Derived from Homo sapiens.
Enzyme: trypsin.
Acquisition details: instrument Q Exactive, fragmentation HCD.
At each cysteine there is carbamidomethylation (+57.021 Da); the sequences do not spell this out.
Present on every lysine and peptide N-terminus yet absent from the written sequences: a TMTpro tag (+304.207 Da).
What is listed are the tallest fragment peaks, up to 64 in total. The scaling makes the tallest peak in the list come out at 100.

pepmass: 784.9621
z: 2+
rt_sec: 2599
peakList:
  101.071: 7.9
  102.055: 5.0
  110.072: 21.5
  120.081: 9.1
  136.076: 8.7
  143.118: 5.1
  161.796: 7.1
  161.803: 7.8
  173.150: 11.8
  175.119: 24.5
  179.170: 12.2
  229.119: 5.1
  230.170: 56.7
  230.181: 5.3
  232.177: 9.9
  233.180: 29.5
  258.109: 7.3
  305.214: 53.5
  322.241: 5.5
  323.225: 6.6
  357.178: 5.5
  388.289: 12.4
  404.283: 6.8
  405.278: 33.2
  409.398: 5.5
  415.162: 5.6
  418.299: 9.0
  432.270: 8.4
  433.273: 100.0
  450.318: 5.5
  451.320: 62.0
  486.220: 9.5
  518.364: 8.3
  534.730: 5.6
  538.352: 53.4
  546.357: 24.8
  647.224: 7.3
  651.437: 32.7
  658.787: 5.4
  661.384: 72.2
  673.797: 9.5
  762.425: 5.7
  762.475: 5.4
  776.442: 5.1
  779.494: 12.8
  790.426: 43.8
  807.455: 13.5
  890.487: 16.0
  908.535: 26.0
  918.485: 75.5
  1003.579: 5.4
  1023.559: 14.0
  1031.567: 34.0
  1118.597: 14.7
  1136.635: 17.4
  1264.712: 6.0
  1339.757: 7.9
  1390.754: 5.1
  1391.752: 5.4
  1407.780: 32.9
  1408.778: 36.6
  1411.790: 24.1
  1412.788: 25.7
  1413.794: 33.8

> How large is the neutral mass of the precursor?
From (m/z − 1.00728) × 2 we get 1567.910 Da.

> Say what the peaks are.
- 451.320: y1 +K
- 538.352: y2 +S
- 651.437: y3 +L
- 779.494: y4 +Q
- 908.535: y5 +E
- 1023.559: y6 +D
- 433.273: b1 +Q
- 546.357: b2 +L
- 661.384: b3 +D
- 790.426: b4 +E
- 918.485: b5 +Q
- 1031.567: b6 +L
- 1118.597: b7 +S
- 405.278: a1
- 518.364: a2
- 890.487: a5
- 1003.579: a6
- 776.442: prec-NH3 2+
- 229.119: internal-LD
- 258.109: internal-EQ
- 486.220: internal-LDEQ
- 101.071: immonium Q
- 102.055: immonium E
- 305.214: whole tag

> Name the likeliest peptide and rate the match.
QLDEQLSK
Posterior probability: 99%

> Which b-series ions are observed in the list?
b1, b2, b3, b4, b5, b6 and b7.

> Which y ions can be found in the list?
y1, y2, y3, y4, y5 and y6.